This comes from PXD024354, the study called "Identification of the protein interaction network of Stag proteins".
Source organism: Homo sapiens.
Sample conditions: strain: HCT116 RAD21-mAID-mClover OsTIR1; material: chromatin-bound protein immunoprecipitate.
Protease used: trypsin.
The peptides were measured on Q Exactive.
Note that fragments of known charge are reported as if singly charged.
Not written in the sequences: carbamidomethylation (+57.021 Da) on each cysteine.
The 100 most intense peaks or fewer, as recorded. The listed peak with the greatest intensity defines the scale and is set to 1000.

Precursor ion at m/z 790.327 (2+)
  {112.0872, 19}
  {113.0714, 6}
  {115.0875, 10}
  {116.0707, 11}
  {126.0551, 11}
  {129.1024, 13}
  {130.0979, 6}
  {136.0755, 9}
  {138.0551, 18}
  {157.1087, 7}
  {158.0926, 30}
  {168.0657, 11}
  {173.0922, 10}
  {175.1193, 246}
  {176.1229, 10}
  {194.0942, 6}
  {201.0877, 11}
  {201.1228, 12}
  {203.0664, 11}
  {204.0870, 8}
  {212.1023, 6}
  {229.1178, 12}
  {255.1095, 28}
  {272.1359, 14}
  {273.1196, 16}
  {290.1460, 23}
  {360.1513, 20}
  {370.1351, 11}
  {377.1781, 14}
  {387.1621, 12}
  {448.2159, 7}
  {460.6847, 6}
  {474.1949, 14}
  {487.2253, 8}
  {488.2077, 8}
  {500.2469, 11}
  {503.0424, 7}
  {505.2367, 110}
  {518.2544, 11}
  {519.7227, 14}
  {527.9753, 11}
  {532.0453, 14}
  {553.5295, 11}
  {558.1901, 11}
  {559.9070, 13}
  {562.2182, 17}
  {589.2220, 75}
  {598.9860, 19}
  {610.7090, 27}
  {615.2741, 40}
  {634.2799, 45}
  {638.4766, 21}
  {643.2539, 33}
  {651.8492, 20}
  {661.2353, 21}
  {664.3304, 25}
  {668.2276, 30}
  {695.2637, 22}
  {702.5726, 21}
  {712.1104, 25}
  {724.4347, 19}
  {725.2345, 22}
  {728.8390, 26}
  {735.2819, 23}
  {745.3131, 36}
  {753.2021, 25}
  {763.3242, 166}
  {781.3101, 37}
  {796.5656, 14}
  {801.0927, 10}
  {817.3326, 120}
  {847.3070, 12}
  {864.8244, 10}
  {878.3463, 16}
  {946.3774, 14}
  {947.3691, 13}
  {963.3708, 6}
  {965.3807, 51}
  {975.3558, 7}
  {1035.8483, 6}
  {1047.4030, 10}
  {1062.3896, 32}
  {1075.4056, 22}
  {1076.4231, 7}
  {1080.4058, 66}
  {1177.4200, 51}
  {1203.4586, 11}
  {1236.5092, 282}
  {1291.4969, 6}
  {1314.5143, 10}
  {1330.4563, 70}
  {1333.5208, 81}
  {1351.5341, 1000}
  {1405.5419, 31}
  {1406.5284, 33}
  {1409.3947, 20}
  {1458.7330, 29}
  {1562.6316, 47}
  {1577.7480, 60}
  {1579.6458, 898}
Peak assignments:
m/z 175.1193: y1
m/z 290.1460: y2
m/z 377.1781: y3
m/z 448.2159: y4
m/z 505.2367: y5
m/z 634.2799: y6
m/z 763.3242: y7
m/z 878.3463: y8
m/z 965.3807: y9
m/z 1080.4058: y10
m/z 1236.5092: y11
m/z 1351.5341: y12
m/z 229.1178: b2
m/z 500.2469: b4
m/z 615.2741: b5
m/z 817.3326: b7
m/z 946.3774: b8
m/z 1405.5419: b13
m/z 157.1087: y1-H2O
m/z 158.0926: y1-NH3
m/z 272.1359: y2-H2O
m/z 273.1196: y2-NH3
m/z 360.1513: y3-NH3
m/z 487.2253: y5-H2O
m/z 488.2077: y5-NH3
m/z 745.3131: y7-H2O
m/z 947.3691: y9-H2O
m/z 1062.3896: y10-H2O
m/z 1333.5208: y12-H2O
m/z 201.1228: a2
m/z 1579.6458: parent
m/z 203.0664: internal DS
m/z 387.1621: internal DDR
m/z 474.1949: internal DRDS
m/z 112.0872: immonium R-NH3
m/z 176.1229: y1 13C
Leading candidate: IDDRDSDEEGASDR, probability 0.99
Elemental formula: C59H94N20O31
Explained intensity: 74%
Cleavages seen: 12 of 13
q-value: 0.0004